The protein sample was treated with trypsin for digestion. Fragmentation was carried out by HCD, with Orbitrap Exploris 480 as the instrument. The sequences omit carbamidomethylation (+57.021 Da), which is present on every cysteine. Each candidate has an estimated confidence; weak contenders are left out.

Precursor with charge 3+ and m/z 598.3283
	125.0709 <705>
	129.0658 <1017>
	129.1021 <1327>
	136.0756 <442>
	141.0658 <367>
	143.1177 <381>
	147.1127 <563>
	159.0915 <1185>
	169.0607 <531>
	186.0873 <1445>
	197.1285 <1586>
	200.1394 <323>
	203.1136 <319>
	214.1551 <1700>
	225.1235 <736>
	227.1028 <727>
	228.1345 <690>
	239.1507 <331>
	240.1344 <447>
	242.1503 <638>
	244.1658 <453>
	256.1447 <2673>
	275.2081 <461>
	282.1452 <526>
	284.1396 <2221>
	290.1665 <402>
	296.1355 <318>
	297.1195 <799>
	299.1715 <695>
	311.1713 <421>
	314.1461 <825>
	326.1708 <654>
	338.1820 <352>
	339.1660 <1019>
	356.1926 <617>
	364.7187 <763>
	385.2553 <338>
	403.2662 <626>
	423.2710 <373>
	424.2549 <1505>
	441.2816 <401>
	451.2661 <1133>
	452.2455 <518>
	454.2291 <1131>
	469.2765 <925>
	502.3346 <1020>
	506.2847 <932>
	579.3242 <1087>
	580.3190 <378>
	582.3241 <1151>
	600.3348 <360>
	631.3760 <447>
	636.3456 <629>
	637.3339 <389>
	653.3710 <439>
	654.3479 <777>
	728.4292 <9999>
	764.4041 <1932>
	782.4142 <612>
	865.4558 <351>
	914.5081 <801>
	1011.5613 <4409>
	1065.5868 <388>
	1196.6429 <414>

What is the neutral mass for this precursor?
1791.963 Da, from (m/z − 1.00728) × 3.

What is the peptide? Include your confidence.
QLGGIQGQPWPEVQKK - confident

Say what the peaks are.
| m/z | ion |
|---|---|
| 728.43 | y6 |
| 1011.56 | y8 |
| 256.14 | internal PW-CO |
| 284.14 | internal PW |
| 764.40 | b8-H2O |
| 214.16 | a2 |
| 186.09 | internal QG |
| 129.10 | y1-H2O |
| 159.09 | imm W |
| 582.32 | internal PEVQK |
| 451.27 | b5-H2O |
| 454.23 | internal PEVQ |
| 579.32 | b6-H2O |
| 502.33 | y4 |
| 339.17 | b4-NH3 |
| 506.28 | y8(2+) |
| 469.28 | b5 |
| 314.15 | internal QGQ |
| 914.51 | y7 |
| 364.72 | y6(2+) |
| 225.12 | b2-NH3 |
| 227.10 | internal PE |
| 299.17 | b3 |
| 228.13 | internal VQ |
| 326.17 | internal PEV |
| 242.15 | b2 |
| 636.35 | b7-H2O |
| 403.27 | y3 |
| 356.19 | b4 |
| 782.41 | b8 |
| 147.11 | y1 |
| 282.15 | b3-NH3 |
| 452.25 | b5-NH3 |
| 275.21 | y2 |
| 631.38 | y5 |
| 1196.64 | y10 |
| 441.28 | a5 |
| 637.33 | b7-NH3 |
| 338.18 | b4-H2O |
| 385.26 | y3-H2O |
| 200.14 | internal VQ-CO |

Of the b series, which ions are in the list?
b2, b3, b4, b5 and b8.

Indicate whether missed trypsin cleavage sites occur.
1 missed, following K15.

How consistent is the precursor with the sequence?
Error -0.1 ppm vs. calculated m/z 598.3283.